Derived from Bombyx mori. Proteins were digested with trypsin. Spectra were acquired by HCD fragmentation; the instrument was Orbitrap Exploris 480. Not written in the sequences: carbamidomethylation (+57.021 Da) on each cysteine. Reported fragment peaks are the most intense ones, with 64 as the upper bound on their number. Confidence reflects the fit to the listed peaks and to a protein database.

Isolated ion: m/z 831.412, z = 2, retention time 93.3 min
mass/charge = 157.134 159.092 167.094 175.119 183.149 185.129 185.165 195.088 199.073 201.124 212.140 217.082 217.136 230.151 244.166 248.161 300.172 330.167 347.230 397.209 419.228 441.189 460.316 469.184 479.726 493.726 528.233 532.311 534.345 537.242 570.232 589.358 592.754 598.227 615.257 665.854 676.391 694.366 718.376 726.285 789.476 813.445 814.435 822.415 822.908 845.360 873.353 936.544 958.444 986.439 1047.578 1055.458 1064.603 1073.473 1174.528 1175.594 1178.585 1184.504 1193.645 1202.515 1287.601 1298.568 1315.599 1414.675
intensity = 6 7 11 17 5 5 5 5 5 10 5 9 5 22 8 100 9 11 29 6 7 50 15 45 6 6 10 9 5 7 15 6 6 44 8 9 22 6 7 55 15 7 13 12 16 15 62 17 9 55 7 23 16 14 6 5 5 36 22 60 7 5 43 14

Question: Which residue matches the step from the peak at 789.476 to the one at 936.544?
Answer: The match is phenylalanine (F): gap 147.068, residue mass 147.068.

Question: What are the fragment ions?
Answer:
mz,ion
248.161,y2 +TK
347.230,y3 +V
460.316,y4 +L
589.358,y5 +E
676.391,y6 +S
789.476,y7 +I
936.544,y8 +F
1064.603,y9 +Q
1193.645,y10 +E
665.854,y11++ +H
694.366,y12++ +G
469.184,b4
598.227,b5 +E
726.285,b6 +Q
873.353,b7 +F
986.439,b8 +I
493.726,b8++
1073.473,b9 +S
537.242,b9++
1202.515,b10 +E
1315.599,b11 +L
1414.675,b12 +V
230.151,y2-H2O
1047.578,y9-NH3
1055.458,b9-H2O
528.233,b9-H2O++
1184.504,b10-H2O
592.754,b10-H2O++
1298.568,b11-NH3
441.189,a4
570.232,a5
845.360,a7
958.444,a8
1174.528,a10
1287.601,a11
822.415,precursor-H2O++
822.908,precursor-NH3++
167.094,int GH-CO
195.088,int GH
199.073,int SE-H2O
201.124,int IS
217.082,int SE
330.167,int ISE

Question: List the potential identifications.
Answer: [Gln->pyro-Glu]-QYGHEQFISELVTK - confident, 99%

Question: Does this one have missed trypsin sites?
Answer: No site was missed.